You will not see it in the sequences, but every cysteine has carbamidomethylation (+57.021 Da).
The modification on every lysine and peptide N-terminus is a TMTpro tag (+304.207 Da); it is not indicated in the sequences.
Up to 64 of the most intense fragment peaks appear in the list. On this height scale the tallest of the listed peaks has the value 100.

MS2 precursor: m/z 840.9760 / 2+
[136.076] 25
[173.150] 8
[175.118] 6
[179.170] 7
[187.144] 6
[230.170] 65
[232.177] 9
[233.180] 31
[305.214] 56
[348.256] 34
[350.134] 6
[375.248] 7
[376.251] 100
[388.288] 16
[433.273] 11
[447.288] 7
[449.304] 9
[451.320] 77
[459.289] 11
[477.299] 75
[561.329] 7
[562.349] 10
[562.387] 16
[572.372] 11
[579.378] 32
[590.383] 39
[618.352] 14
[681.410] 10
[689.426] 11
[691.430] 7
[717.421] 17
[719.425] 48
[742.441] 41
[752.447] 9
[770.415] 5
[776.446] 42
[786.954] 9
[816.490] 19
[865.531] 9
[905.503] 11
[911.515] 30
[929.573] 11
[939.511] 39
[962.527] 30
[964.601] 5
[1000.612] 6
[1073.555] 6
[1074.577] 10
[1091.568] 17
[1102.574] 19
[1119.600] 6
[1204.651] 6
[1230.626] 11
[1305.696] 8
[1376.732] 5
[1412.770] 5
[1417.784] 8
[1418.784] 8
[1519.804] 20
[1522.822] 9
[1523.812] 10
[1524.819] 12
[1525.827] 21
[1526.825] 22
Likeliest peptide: ATIEGYYQK
Assignment confidence: 99%
Competing matches: none
Modified residues: only the fixed ones
Elemental formula: C65[13C]14H123N13[15N]4O22
Calculated mass: 1679.9380 Da
Explained intensity: 66%
Taxon: Homo sapiens
Annotation:
[136.076] 25 [imm(Y)]
[173.150] 8 [unknown]
[175.118] 6 [unknown]
[179.170] 7 [unknown]
[187.144] 6 [unknown]
[230.170] 65 [unknown]
[232.177] 9 [unknown]
[233.180] 31 [unknown]
[305.214] 56 [intact tag]
[348.256] 34 [a1]
[350.134] 6 [EGY internal]
[375.248] 7 [unknown]
[376.251] 100 [b1]
[388.288] 16 [unknown]
[433.273] 11 [unknown]
[447.288] 7 [unknown]
[449.304] 9 [a2]
[451.320] 77 [y1]
[459.289] 11 [b2-H2O]
[477.299] 75 [b2]
[561.329] 7 [unknown]
[562.349] 10 [y2-NH3]
[562.387] 16 [a3]
[572.372] 11 [b3-H2O]
[579.378] 32 [y2]
[590.383] 39 [b3]
[618.352] 14 [unknown]
[681.410] 10 [unknown]
[689.426] 11 [unknown]
[691.430] 7 [a4]
[717.421] 17 [unknown]
[719.425] 48 [b4]
[742.441] 41 [y3]
[752.447] 9 [unknown]
[770.415] 5 [unknown]
[776.446] 42 [b5]
[786.954] 9 [unknown]
[816.490] 19 [unknown]
[865.531] 9 [unknown]
[905.503] 11 [y4]
[911.515] 30 [a6]
[929.573] 11 [unknown]
[939.511] 39 [b6]
[962.527] 30 [y5]
[964.601] 5 [unknown]
[1000.612] 6 [unknown]
[1073.555] 6 [y6-H2O]
[1074.577] 10 [a7]
[1091.568] 17 [y6]
[1102.574] 19 [b7]
[1119.600] 6 [unknown]
[1204.651] 6 [y7]
[1230.626] 11 [b8]
[1305.696] 8 [y8]
[1376.732] 5 [unknown]
[1412.770] 5 [unknown]
[1417.784] 8 [unknown]
[1418.784] 8 [unknown]
[1519.804] 20 [unknown]
[1522.822] 9 [unknown]
[1523.812] 10 [unknown]
[1524.819] 12 [unknown]
[1525.827] 21 [unknown]
[1526.825] 22 [unknown]
Probable co-eluting peptide: AANGVVLATEK [z=2] - b2 447.29 | b3 561.33 | b4 618.35 | y3 681.41 | b5 717.42 | y4 752.45 | b6 816.49 | y5 865.53 | b7 929.57 | y6 964.60 | b8 1000.61

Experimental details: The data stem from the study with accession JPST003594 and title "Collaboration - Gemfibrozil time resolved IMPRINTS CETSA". The material is from Homo sapiens. Sample details: strain: PC3; fraction: 12. The protease used was trypsin. MS/MS on Q Exactive, fragmentation by HCD.